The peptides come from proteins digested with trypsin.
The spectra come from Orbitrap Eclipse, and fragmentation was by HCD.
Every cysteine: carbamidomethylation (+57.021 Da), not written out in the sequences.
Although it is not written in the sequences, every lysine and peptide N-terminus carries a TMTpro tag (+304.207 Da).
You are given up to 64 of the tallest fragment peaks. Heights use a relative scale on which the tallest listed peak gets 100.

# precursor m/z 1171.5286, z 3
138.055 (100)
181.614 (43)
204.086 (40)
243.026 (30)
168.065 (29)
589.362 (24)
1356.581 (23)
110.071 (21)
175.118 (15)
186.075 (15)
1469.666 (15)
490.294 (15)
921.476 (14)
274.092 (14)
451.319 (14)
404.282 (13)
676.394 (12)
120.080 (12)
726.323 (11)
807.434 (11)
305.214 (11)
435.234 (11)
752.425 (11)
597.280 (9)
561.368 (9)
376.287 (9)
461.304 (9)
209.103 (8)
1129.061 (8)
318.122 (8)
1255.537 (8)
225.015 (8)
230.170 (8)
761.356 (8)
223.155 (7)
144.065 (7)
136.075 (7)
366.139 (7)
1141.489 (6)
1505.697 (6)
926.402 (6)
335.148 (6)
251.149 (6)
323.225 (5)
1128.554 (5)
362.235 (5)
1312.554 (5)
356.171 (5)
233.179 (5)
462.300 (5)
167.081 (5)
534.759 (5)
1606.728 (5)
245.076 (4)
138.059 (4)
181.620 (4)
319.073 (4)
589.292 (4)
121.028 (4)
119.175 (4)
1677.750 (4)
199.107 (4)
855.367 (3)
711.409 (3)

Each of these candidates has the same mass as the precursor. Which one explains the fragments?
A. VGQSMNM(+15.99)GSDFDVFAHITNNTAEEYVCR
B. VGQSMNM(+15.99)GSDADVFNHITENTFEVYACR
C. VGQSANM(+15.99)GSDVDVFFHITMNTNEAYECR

Chosen: A (VGQSMNM(+15.99)GSDFDVFAHITNNTAEEYVCR).

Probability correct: 99%
Peak identities:
immonium H 110.071
immonium F 120.080
immonium Y 136.075
y1 175.118
intact tag 305.214
y2-NH3 318.122
y2 335.148
FAH internal 356.171
a1 376.287
b1 404.282
b2 461.304
a3 561.368
b3 589.362
y4 597.280
b4 676.394
y5 726.323
b5 807.434
y6 855.367
b6 921.476
y7 926.402
y9 1141.489
y10 1255.537
y11 1356.581
y12 1469.666
y13 1606.728
y14 1677.750